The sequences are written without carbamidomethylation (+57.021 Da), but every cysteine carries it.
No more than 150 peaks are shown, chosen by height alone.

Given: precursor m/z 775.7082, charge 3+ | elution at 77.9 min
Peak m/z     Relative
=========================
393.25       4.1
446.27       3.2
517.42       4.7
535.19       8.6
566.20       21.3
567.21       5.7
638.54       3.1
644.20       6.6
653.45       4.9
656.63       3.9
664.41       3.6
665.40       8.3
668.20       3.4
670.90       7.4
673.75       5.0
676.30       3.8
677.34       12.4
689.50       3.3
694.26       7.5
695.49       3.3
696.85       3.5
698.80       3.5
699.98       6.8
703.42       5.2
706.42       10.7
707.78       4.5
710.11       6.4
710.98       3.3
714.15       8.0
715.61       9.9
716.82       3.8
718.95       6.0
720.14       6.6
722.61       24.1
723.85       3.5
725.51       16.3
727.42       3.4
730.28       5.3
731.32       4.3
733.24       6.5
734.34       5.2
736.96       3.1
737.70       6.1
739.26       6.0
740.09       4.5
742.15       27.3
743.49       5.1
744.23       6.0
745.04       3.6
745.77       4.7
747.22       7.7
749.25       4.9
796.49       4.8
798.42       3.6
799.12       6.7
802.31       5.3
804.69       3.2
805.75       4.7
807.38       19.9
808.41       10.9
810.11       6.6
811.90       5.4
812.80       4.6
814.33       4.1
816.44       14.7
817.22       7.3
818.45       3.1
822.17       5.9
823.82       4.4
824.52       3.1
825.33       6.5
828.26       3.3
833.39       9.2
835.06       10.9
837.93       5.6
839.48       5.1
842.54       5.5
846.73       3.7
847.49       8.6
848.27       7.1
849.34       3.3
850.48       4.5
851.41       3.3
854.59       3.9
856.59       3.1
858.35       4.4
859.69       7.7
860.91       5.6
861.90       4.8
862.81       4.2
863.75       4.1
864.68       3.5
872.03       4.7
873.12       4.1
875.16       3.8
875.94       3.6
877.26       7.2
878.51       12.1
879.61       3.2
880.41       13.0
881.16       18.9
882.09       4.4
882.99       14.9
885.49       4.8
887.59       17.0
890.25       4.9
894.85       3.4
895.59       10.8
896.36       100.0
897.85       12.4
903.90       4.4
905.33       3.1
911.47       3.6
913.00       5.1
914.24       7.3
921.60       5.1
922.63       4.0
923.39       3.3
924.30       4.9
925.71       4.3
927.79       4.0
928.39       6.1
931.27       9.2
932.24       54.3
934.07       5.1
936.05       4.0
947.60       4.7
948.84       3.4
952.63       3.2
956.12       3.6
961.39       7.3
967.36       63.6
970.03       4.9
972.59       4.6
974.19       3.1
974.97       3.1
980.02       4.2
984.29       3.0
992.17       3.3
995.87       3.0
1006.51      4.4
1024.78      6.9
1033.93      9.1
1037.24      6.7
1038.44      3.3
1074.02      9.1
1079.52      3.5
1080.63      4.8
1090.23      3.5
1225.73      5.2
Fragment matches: b4 (393.25), b6 (535.19), y5 (566.20), y5+i (567.21), y6-NH3 (677.34), b15-H2O^2 (715.61), y7 (807.38), y7+i (808.41), b9 or b17^2 (816.44), y16^2 (847.49), y8 (878.51), y8+i (879.61), b18^2 (880.41), y17^2 (896.36), y19^2 (967.36)
Possible sequences: {"DGGYAAPAISRAESTAIQPSEPH": "near certain, 99%"}
Mods: none | Elemental formula: C99H153N29O36 | Calculated monoisotopic mass: 2324.1033 Da | Mass error: -0.2 ppm | Source protein: Uncharacterized transporter C3B8.04c (SPBC3B8.04c, O59712) | Location: 153-175 | Protein's organism: Schizosaccharomyces pombe | Observed mass: 2324.103 Da | Stretches of unproven order: D1-Y4, A8-T15, I17-Q18, P19-H23

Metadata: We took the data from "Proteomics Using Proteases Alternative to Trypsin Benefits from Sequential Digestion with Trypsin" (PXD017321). Organism of origin: Schizosaccharomyces pombe OY26. Sample conditions: strain: oy26; material: whole cell lysate; extract: in-gel digest with AspN. Enzyme used for proteolysis: Asp-N. The peptide ions were fragmented by CID; the mass spectrometer was LTQ Orbitrap Elite. Expect fragment mass errors of up to 0.5 m/z.